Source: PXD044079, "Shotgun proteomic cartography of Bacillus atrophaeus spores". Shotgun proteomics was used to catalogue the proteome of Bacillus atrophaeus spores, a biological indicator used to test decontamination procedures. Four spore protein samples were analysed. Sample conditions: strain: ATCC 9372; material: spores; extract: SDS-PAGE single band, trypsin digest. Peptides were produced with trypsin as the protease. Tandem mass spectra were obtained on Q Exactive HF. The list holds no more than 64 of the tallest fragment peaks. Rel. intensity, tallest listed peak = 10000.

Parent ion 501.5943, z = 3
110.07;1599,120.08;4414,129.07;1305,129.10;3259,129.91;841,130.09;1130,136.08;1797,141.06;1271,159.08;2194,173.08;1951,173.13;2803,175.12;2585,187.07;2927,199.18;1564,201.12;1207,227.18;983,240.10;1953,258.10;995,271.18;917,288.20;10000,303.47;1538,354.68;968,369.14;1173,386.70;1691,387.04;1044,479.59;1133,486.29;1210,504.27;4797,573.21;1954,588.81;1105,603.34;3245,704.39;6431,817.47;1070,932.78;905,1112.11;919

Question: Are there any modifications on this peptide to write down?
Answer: No modification to report.

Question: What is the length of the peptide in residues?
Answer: 13 residues long.

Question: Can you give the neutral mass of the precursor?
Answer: That works out to 1501.761 Da: (m/z − 1.00728) × 3.

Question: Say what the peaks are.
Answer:
mz,ion
175.12,y1 +R
288.20,y2 +L
504.27,y4 +TD
603.34,y5 +V
704.39,y6 +T
817.47,y7 +I
187.07,b2 +GE
573.21,b5 +EQE
271.18,y2-NH3
159.08,a2
173.13,internal TV-CO
199.18,internal II-CO
201.12,internal TV
227.18,internal II

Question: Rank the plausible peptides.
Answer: GEEQEIITVTDLR (prob. 0.99)

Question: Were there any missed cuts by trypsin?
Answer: Zero.